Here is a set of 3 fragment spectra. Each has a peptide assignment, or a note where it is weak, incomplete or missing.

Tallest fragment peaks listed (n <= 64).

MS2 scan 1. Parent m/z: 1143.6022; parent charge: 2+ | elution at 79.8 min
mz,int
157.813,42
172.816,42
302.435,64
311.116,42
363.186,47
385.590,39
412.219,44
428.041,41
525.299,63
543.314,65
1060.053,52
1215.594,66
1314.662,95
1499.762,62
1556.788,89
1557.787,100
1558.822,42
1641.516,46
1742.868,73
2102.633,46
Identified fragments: nothing assigned
Interpretation: none found

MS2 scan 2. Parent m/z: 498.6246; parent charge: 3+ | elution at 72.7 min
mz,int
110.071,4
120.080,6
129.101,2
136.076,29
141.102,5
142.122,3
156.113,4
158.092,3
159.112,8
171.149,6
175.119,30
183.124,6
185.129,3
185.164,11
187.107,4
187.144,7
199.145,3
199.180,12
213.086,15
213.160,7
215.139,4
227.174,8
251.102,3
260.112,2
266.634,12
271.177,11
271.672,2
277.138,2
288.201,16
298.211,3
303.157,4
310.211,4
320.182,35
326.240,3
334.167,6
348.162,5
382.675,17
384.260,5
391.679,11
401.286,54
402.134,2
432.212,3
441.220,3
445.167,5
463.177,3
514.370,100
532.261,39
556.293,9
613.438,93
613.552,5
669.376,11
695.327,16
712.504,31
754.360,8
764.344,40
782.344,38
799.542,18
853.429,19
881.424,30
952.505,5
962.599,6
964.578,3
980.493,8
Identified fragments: y1 +R at 175.12, y2 +L at 288.20, y3 +L at 401.29, y4 +L at 514.37, y5 +V at 613.44, y6 +V at 712.50, y7 +S at 799.54, y8 +Y at 962.60, b1 +[+26.0157]-R at 183.12, b2 +H at 320.18, b4 +PD at 532.26, b4++ at 266.63, b5 +Y at 695.33, b5++ at 348.16, b6++ +S at 391.68, b7 +V at 881.42, b7++ at 441.22, b8 +V at 980.49, y1-NH3 at 158.09, y2-NH3 at 271.18, y3-NH3 at 384.26, b2-NH3 at 303.16, b6-H2O at 764.34, b6-H2O++ at 382.68, b7-H2O++ at 432.21, a7 at 853.43, internal SV-CO at 159.11, internal VV-CO at 171.15, internal VL-CO at 185.16, internal SV at 187.11, internal VV at 199.15, internal LL-CO at 199.18, internal PD at 213.09, internal VL at 213.16, internal LL at 227.17, internal YS at 251.10, internal VLL at 326.24, immonium H at 110.07, immonium Y at 136.08
Interpretation: [+26.0157]-RHPDYSVVLLLR (prob. 90%)

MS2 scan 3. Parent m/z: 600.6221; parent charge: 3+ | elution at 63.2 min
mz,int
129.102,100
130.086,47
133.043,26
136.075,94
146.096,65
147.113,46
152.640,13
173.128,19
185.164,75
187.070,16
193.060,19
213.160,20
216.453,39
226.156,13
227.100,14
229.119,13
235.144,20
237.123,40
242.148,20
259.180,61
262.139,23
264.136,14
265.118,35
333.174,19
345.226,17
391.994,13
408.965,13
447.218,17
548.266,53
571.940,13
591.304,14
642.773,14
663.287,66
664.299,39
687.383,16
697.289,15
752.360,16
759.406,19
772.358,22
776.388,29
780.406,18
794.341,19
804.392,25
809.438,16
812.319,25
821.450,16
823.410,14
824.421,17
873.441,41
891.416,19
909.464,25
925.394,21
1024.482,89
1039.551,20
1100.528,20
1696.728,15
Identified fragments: y1 +K at 147.11, y2 +D at 262.14, y3 +A at 333.17, y4 +N at 447.22, y5 +T at 548.27, y6 +D at 663.29, y7 +L at 776.39, y8 +D at 891.42, y13++ at 794.34, b2 +VI at 213.16, b6 at 780.41, b7 +E at 909.46, b8 +D at 1024.48, y1-H2O at 129.10, y1-NH3 at 130.09, a2 at 185.16
Interpretation: VIEH[+57.0215]IMEDLDTNADK (prob. 40%) or VIEHIM[+57.0215]EDLDTNADK (prob. 25%) or VIE[+57.0215]HIMEDLDTNADK (prob. 5%)
The site of the modification is ambiguous.

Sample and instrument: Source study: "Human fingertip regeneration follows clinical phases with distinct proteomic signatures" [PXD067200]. Material from Homo sapiens was analysed. Recorded for this sample: material: wound fluid; clinical group: fingertip amputation wound; treatment: silicone finger cap. Proteins were subjected to digestion with trypsin. Data were collected on Q Exactive HF.